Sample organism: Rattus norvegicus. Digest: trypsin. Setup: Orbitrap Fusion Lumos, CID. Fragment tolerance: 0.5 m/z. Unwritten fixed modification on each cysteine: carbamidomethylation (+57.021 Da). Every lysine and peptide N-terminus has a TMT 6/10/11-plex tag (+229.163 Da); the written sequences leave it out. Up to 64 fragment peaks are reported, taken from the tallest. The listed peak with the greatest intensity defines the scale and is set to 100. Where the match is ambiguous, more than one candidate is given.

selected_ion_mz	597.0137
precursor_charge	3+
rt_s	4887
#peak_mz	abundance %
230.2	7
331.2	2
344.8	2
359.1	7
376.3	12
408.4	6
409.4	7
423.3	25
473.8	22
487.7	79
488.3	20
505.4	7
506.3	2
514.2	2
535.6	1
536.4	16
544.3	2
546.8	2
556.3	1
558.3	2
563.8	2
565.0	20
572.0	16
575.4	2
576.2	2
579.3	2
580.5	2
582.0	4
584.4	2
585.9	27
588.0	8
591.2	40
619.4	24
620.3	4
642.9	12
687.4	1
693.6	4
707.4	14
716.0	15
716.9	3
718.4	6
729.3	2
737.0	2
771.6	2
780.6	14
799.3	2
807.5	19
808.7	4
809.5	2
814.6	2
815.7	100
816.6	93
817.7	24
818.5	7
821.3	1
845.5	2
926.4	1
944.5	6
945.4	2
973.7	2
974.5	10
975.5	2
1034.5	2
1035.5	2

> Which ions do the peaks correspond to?
| m/z | ion |
|---|---|
| 376.3 | y1+ |
| 505.4 | y2+ |
| 619.4 | y3+ |
| 718.4 | y4+ |
| 408.4 | y5++ |
| 944.5 | y6+ |
| 716.0 | y8++ |
| 845.5 | b3+ |
| 423.3 | b3++ |
| 974.5 | b4+ |
| 487.7 | b4++ |
| 536.4 | b5++ |
| 585.9 | b6++ |
| 642.9 | b7++ |
| 591.2 | prec-H2O+++ |
| 506.3 | y2+ M+1 |
| 620.3 | y3+ M+1 |
| 945.4 | y6+ M+1 |
| 975.5 | b4+ M+1 |

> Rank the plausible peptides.
EKEEPVNEK
Chance of being right: 99%
Alternative assignments: none

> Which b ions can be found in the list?
b3, b4, b5, b6 and b7.

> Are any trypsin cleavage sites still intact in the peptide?
The peptide has 1, after K2.

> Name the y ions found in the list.
y1, y2, y3, y4, y5, y6 and y8.